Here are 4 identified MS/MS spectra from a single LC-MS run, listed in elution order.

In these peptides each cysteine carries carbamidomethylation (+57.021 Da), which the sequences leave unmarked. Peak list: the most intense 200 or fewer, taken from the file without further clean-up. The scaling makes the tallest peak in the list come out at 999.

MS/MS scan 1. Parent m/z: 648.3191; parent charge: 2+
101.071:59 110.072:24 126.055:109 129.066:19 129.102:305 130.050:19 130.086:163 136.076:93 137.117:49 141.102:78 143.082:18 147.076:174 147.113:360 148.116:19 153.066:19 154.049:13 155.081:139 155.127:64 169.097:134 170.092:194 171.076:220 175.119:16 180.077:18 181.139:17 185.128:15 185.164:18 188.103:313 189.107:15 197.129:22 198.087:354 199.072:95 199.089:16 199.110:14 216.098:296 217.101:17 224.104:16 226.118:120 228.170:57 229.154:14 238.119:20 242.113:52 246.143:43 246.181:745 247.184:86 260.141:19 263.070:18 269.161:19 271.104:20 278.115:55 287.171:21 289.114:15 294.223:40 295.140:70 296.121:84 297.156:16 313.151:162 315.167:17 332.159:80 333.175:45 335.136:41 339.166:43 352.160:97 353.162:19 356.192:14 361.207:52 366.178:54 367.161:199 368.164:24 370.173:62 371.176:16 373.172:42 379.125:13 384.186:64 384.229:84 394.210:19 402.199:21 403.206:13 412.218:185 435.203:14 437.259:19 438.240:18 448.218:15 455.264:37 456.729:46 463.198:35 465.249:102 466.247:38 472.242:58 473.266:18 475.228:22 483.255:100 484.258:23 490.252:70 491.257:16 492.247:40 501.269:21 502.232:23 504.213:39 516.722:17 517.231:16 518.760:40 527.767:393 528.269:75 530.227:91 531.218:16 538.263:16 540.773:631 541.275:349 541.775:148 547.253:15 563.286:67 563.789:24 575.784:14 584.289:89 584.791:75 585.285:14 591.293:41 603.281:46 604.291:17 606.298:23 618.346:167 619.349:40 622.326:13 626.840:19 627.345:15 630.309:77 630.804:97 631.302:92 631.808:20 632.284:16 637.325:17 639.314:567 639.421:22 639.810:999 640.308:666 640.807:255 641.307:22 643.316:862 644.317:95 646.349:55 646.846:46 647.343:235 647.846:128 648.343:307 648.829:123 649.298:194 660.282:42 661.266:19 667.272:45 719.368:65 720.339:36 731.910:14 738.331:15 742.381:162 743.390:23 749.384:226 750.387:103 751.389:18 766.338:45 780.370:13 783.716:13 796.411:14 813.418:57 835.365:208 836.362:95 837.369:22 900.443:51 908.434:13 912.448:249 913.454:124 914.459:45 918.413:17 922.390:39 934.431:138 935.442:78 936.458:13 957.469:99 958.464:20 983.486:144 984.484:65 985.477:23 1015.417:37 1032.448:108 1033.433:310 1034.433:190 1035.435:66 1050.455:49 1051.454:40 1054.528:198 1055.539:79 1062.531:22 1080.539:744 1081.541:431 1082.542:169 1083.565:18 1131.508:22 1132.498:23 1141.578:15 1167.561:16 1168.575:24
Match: QSPAYMKEDVK
Match probability: 99%
Protein's organism: Homo sapiens
Ions assigned: 639.810 (parent-NH3²⁺), 246.181 (y2), 1080.539 (y9), 640.308 (parent-NH3²⁺ iso1), 540.773 (y9²⁺), 639.314 (parent-H2O²⁺), 1081.541 (y9 iso1), 147.113 (y1), 198.087 (b2-H2O), 541.275 (y9²⁺ iso1), 188.103 (a2), 1033.433 (b9-NH3), 129.102 (y1-H2O), 216.098 (b2), 640.807 (parent-NH3²⁺ iso2), 912.448 (y7), 749.384 (y6), 367.161 (b4-NH3), 1034.433 (b9-NH3 iso1), 1082.542 (y9 iso2), 618.346 (y5), 130.086 (y1-NH3), 313.151 (b3), 541.775 (y9²⁺ iso2), 983.486 (y8), 169.097 (int. PA), 913.454 (y7 iso1), 1032.448 (b9-H2O), 750.387 (y6 iso1), 199.072 (b2-NH3), 136.076 (imm. Y), 530.227 (b5-NH3), 584.289 (y10²⁺), 247.184 (y2 iso1), 296.121 (b3-NH3), 332.159 (int. PAY), 141.102 (int. PA-CO), 584.791 (y10²⁺ iso1), 295.140 (b3-H2O), 490.252 (y4), 1035.435 (b9-NH3 iso2), 984.484 (y8 iso1), 384.186 (b4), 101.071 (a1), 472.242 (y4-H2O), 228.170 (y2-H2O), 366.178 (b4-H2O), 361.207 (y3), 1050.455 (b9), 456.729 (y7²⁺), 914.459 (y7 iso2), 660.282 (b6-H2O), 373.172 (int. KED), 591.293 (int. PAYMK), 619.349 (y5 iso1), 492.247 (y8²⁺), 1051.454 (b9 iso1), 504.213 (int. MKED), 720.339 (int. PAYMKE), 463.198 (int. PAYM), 368.164 (b4-NH3 iso1), 1132.498 (b10-NH3), 1062.531 (y9-H2O), 641.307 (parent-NH3²⁺ iso3), 1131.508 (b10-H2O), 148.116 (y1 iso1), 260.141 (int. MK), 661.266 (b6-NH3), 751.389 (y6 iso2), 516.722 (b9-H2O²⁺), 217.101 (b2 iso1), 1167.561 (y10), 199.089 (b2-H2O iso1), 491.257 (y4 iso1), 547.253 (b5), 448.218 (y7-NH3²⁺), 189.107 (a2 iso1), 356.192 (a4), 229.154 (y2-NH3)

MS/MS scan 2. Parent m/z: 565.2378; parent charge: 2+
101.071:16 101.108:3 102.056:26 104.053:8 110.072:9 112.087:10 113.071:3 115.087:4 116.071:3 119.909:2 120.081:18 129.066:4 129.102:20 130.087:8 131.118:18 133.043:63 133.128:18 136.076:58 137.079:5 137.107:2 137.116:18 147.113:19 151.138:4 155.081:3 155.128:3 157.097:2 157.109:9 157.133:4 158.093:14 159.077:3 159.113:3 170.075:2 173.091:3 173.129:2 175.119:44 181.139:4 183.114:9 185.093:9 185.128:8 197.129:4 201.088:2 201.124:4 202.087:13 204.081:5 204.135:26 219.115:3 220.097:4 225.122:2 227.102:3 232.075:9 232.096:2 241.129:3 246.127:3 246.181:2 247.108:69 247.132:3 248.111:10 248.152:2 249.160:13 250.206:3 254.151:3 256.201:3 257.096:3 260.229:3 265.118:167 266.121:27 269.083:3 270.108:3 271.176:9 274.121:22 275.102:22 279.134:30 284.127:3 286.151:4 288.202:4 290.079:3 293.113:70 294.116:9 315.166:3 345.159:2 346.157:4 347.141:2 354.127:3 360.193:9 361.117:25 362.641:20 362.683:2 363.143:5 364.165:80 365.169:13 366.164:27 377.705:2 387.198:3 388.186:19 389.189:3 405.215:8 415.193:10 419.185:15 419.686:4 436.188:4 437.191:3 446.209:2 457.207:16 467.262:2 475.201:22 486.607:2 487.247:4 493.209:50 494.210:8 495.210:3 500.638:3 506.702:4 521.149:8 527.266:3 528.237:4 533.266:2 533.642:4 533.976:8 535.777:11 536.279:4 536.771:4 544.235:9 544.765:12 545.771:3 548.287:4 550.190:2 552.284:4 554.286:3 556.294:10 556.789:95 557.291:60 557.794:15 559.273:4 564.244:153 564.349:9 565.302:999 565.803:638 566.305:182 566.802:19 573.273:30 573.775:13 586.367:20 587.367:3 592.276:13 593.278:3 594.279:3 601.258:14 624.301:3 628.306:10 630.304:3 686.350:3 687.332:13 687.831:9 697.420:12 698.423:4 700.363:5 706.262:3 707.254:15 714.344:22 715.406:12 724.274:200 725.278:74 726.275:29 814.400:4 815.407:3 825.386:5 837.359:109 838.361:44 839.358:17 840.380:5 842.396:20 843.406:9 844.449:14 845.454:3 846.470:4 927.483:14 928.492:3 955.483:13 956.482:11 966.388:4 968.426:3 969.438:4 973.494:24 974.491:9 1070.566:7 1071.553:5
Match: EYLCAECGK
Match probability: 85%
Ions assigned: 724.274 (y6), 265.118 (a2), 837.359 (y7), 364.165 (y3), 725.278 (y6 iso1), 293.113 (b2), 247.108 (y4²⁺), 133.043 (imm. C(cam)), 136.076 (imm. Y), 493.209 (y4), 838.361 (y7 iso1), 726.275 (y6 iso2), 266.121 (a2 iso1), 204.135 (y2), 102.056 (a1), 361.117 (int. CAE), 475.201 (y4-H2O), 275.102 (b2-H2O), 274.121 (int. LC), 362.641 (y6²⁺), 129.102 (y1-H2O), 147.113 (y1), 388.186 (b3-H2O), 839.358 (y7 iso2), 707.254 (y6-NH3), 419.185 (y7²⁺), 365.169 (y3 iso1), 294.116 (b2 iso1), 232.075 (int. CA), 521.149 (int. CAEC), 130.087 (y1-NH3), 494.210 (y4 iso1), 204.081 (int. CA-CO), 363.143 (y6²⁺ iso1), 137.079 (imm. Y iso1), 419.686 (y7²⁺ iso1), 346.157 (y3-H2O), 290.079 (int. EC), 706.262 (y6-H2O), 389.189 (b3-H2O iso1), 246.127 (int. LC-CO), 101.108 (imm. K), 173.091 (int. AE-CO), 495.210 (y4 iso2), 354.127 (y6-NH3²⁺), 201.088 (int. AE), 347.141 (y3-NH3), 345.159 (int. LCA)
Likely interfering peptide: TERPSGPGGEMGVCEK, charge 3, m/z 564.26; its peaks: 387.198 (b3), 436.188 (y3), 592.276 (y5), 628.306 (b6)

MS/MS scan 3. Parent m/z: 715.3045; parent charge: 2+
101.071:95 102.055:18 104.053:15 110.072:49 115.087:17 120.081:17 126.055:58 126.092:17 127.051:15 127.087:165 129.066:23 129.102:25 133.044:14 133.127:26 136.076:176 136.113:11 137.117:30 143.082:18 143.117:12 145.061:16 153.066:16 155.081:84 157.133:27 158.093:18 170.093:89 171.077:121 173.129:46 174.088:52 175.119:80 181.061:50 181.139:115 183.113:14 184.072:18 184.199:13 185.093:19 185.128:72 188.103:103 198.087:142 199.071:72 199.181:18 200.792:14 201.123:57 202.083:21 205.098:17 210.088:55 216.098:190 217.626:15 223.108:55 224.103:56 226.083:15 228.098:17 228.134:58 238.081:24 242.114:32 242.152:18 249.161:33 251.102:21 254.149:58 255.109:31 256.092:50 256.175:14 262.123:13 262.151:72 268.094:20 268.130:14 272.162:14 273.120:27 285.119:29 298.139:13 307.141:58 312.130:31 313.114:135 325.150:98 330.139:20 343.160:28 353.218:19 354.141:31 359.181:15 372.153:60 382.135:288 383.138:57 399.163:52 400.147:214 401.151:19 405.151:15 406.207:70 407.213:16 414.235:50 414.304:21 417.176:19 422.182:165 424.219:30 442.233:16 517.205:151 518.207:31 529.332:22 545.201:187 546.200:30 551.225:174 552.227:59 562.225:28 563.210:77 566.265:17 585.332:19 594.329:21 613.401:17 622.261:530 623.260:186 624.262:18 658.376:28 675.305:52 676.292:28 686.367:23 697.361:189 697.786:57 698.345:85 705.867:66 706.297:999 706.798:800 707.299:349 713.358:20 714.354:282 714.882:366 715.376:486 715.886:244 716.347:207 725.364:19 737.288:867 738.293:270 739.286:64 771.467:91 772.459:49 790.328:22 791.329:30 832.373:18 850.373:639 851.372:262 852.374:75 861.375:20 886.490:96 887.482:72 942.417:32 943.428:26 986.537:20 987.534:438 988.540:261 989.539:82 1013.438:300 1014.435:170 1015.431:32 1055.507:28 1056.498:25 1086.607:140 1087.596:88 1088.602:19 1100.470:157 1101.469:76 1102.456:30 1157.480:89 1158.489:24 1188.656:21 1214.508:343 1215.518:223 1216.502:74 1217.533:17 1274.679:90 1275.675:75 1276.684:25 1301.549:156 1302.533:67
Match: QSGGSYLDAECSR
Match probability: 99%
Protein's organism: Homo sapiens
Ions assigned: 706.297 (parent-H2O²⁺), 737.288 (y6), 706.798 (parent-H2O²⁺ iso1), 850.373 (y7), 622.261 (y5), 707.299 (parent-H2O²⁺ iso2), 1214.508 (y11), 1013.438 (y8), 738.293 (y6 iso1), 851.372 (y7 iso1), 1215.518 (y11 iso1), 400.147 (b5-NH3), 216.098 (b2), 623.260 (y5 iso1), 136.076 (imm. Y), 551.225 (y4), 1014.435 (y8 iso1), 422.182 (y3), 1100.470 (y9), 1301.549 (y12), 198.087 (b2-H2O), 313.114 (b4-NH3), 188.103 (a2), 101.071 (a1), 1157.480 (y10), 175.119 (y1), 563.210 (b6-NH3), 1101.469 (y9 iso1), 852.374 (y7 iso2), 262.151 (y2), 199.071 (b2-NH3), 552.227 (y4 iso1), 223.108 (int. SY-CO), 675.305 (b7-H2O), 399.163 (b5-H2O), 256.092 (b3-NH3), 1015.431 (y8 iso2), 312.130 (b4-H2O), 255.109 (b3-H2O), 562.225 (b6-H2O), 676.292 (b7-NH3), 273.120 (b3), 1158.489 (y10 iso1), 251.102 (int. SY), 202.083 (int. SGG), 330.139 (b4), 861.375 (b9-H2O), 401.151 (b5-NH3 iso1), 417.176 (b5), 158.093 (y1-NH3), 184.072 (int. SGG-H2O), 624.262 (y5 iso2), 102.055 (imm. E), 145.061 (int. SG), 405.151 (y3-NH3), 127.051 (int. SG-H2O), 133.044 (imm. C(cam))

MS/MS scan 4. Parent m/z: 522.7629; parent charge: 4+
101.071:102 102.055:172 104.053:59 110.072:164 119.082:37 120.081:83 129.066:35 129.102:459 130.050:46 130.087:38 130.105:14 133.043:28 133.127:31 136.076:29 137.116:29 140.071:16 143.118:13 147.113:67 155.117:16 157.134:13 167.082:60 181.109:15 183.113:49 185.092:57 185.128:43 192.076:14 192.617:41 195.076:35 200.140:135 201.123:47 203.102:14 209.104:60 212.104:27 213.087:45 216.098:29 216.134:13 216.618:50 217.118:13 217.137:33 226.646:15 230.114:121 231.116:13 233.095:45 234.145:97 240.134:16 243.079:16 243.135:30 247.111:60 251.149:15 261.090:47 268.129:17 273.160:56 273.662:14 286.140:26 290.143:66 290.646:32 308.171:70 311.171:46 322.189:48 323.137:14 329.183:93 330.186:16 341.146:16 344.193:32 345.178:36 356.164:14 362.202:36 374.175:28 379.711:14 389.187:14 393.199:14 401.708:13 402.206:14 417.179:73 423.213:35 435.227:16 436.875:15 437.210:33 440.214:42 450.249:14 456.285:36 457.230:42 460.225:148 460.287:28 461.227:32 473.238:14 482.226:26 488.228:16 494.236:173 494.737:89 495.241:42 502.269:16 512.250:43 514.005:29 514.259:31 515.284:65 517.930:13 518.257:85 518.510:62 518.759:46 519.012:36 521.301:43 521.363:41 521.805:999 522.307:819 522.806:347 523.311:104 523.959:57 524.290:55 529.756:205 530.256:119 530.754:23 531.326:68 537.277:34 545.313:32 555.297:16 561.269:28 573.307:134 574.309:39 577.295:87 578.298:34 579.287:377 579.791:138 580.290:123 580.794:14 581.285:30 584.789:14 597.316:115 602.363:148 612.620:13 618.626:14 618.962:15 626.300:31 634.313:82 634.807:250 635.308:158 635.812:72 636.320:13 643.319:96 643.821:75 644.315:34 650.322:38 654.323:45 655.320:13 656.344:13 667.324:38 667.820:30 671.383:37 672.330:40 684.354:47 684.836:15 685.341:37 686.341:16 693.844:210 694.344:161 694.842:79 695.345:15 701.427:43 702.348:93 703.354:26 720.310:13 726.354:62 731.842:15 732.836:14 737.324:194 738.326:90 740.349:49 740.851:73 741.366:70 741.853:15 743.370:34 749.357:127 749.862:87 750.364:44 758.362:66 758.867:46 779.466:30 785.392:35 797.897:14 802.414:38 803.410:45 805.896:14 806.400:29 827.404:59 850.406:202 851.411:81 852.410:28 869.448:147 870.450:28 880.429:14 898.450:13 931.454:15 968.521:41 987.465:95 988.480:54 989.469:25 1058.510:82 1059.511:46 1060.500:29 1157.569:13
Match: AKEMLETQVAHLCSQQSK
Match probability: 99%
Protein's organism: Homo sapiens
Ions assigned: 129.102 (y1-H2O), 579.287 (y10²⁺), 634.807 (y11-NH3²⁺), 693.844 (y12²⁺), 529.756 (y9²⁺), 850.406 (y7), 737.324 (y6), 494.236 (y8²⁺), 102.055 (imm. E), 110.072 (imm. H), 694.344 (y12²⁺ iso1), 635.308 (y11-NH3²⁺ iso1), 460.225 (b4), 579.791 (y10²⁺ iso1), 200.140 (b2), 573.307 (b5), 749.357 (y13-H2O²⁺), 580.290 (y10²⁺ iso2), 230.114 (int. TQ), 530.256 (y9²⁺ iso1), 101.071 (imm. Q), 234.145 (y2), 643.319 (y11²⁺), 987.465 (y8), 702.348 (b6), 329.183 (b3), 738.326 (y6 iso1), 494.737 (y8²⁺ iso1), 749.862 (y13-H2O²⁺ iso1), 577.295 (y5), 518.257 (parent-H2O⁴⁺), 634.313 (y11-H2O²⁺), 1058.510 (y9), 851.411 (y7 iso1), 694.842 (y12²⁺ iso2), 643.821 (y11²⁺ iso1), 635.812 (y11-NH3²⁺ iso2), 308.171 (int. VAH), 147.113 (y1), 758.362 (y13²⁺), 518.510 (parent-NH3⁴⁺), 209.104 (int. AH), 104.053 (imm. M), 183.113 (b2-NH3), 322.189 (int. AHL), 261.090 (int. EM), 518.759 (parent-NH3⁴⁺ iso1), 311.171 (b3-H2O), 758.867 (y13²⁺ iso1), 1059.511 (y9 iso1), 233.095 (int. EM-CO), 750.364 (y13-H2O²⁺ iso2), 495.241 (y8²⁺ iso2), 457.230 (b8-H2O²⁺), 574.309 (b5 iso1), 130.087 (y1-NH3), 345.178 (y3-NH3), 519.012 (parent-NH3⁴⁺ iso2), 362.202 (y3), 785.392 (b7-H2O), 578.298 (y5 iso1), 545.313 (a5), 461.227 (b4 iso1), 344.193 (y3-H2O), 243.135 (int. LE), 216.098 (int. SQ), 806.400 (y14-NH3²⁺), 374.175 (int. EML), 852.410 (y7 iso2), 133.043 (imm. C(cam)), 212.104 (int. TQ-H2O), 703.354 (b6 iso1), 530.754 (y9²⁺ iso2), 243.079 (int. EM-H2O), 502.269 (int. KEML), 330.186 (b3 iso1), 555.297 (b5-H2O), 181.109 (int. AH-CO), 251.149 (int. HL), 695.345 (y12²⁺ iso3), 684.836 (y12-H2O²⁺), 931.454 (b8), 580.794 (y10²⁺ iso3), 356.164 (int. EML-H2O), 393.199 (b7-H2O²⁺), 805.896 (y14-H2O²⁺), 130.105 (y1-H2O iso1), 880.429 (y15²⁺), 473.238 (y4-NH3), 389.187 (int. KEM), 402.206 (b7²⁺), 231.116 (int. TQ iso1), 216.134 (y2-H2O), 1157.569 (y10)

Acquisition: Origin (species): Homo sapiens. Sample details: extract: whole proteome; method: triplex SILAC (light/medium/heavy), basic reversed-phase fractionation, Q Exactive; silac mix: light DMSO, medium lenalidomide 1 uM, heavy lenalidomide 10 uM; fraction: 08. The digestion used trypsin. Fragmentation technique: HCD.